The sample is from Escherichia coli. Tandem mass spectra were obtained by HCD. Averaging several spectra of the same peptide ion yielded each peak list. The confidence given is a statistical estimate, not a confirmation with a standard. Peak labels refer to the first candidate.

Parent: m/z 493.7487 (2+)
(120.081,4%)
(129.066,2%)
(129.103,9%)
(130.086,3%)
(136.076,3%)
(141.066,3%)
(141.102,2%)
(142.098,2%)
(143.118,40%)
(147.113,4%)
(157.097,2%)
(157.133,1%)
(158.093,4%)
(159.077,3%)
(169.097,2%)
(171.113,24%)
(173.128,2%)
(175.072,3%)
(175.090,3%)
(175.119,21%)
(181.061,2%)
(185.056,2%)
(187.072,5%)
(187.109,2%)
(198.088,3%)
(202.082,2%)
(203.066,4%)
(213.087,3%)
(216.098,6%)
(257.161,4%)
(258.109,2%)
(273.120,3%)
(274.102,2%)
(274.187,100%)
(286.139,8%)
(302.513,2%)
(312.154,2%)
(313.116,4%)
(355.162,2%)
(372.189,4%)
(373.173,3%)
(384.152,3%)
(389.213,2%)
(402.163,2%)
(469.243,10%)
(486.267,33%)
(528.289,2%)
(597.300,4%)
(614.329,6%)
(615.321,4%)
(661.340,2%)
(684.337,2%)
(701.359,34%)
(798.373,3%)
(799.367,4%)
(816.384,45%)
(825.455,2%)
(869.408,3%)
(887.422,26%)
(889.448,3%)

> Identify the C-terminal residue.
That is arginine (R).

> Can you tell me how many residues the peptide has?
Residues: 9.

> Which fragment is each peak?
* 274.187 = y2
* 816.384 = y7
* 143.118 = a2
* 701.359 = y6
* 486.267 = y4
* 887.422 = y8
* 171.113 = b2
* 175.119 = y1
* 469.243 = y4-NH3
* 286.139 = b3
* 614.329 = y5
* 216.098 = internal SQ
* 187.072 = internal AD
* 203.066 = internal DS
* 597.300 = y5-NH3
* 257.161 = y2-NH3
* 158.093 = y1-NH3
* 372.189 = y3-NH3
* 175.072 = internal DS-CO
* 213.087 = internal PD
* 159.077 = internal AD-CO
* 373.173 = b4
* 869.408 = y8-H2O
* 798.373 = y7-H2O
* 198.088 = internal SQ-H2O
* 312.154 = internal PDV
* 389.213 = y3
* 355.162 = b4-H2O
* 684.337 = y6-NH3
* 274.102 = internal ADS
* 185.056 = internal DS-H2O
* 402.163 = internal ADSQ

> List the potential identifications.
VADSQPDVR (0.99)

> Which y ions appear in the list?
y1, y2, y3, y4, y5, y6, y7 and y8.

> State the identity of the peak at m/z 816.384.
The peak at m/z 816.384 belongs to y7, i.e. the last 7 residues (DSQPDVR), charge 1+.

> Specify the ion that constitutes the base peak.
The signal at m/z 274.187 corresponds to y2, namely the last 2 residues (VR), charge 1+.